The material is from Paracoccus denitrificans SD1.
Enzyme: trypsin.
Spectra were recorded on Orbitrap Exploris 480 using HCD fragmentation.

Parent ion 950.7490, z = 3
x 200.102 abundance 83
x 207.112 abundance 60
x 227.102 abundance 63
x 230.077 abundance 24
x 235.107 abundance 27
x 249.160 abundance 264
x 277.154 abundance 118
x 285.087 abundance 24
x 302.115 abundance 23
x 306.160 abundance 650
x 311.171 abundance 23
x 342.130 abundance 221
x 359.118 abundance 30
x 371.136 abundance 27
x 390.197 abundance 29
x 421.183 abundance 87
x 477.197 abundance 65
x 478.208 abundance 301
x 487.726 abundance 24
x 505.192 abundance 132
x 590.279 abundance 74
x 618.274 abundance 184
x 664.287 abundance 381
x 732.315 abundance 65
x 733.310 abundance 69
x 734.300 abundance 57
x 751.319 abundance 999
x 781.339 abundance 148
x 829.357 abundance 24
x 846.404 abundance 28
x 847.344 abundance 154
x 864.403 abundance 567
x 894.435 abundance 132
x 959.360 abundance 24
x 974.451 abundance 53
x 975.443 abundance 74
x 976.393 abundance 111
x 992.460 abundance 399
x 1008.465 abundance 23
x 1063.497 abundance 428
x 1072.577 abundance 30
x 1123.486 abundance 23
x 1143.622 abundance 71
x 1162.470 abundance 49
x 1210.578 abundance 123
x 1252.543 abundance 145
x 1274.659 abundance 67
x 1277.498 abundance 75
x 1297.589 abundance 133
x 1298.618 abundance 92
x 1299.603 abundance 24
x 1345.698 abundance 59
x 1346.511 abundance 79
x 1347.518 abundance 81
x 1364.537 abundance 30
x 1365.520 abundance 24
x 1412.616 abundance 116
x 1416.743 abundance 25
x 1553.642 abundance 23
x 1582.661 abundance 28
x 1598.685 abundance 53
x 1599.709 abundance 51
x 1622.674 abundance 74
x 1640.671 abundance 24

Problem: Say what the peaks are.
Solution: 306.16 y2, 421.18 y3, 478.21 y4, 664.29 y5, 751.32 y6, 864.40 y7, 992.46 y8, 1063.50 y9, 1297.59 y11, 1412.62 y12, 277.15 b2, 618.27 b5, 781.34 b6, 1008.47 b8, 1123.49 b9, 1252.54 b10, 1553.64 b12, 1640.67 b13, 733.31 y6-18, 974.45 y8-18, 975.44 y8-17, 487.73 y8-18^2, 1622.67 b13-18, 249.16 a2, 590.28 a5, 200.10 int AQ, 207.11 int SF-28, 227.10 int PE, 230.08 int ND, 235.11 int SF, 302.12 int WD, 342.13 int PED, 359.12 int NDE, 505.19 int PEDY, 732.32 int PEDYIN

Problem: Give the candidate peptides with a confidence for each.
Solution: YLPEDYINDEWDSFAQLSWGDMR (99%)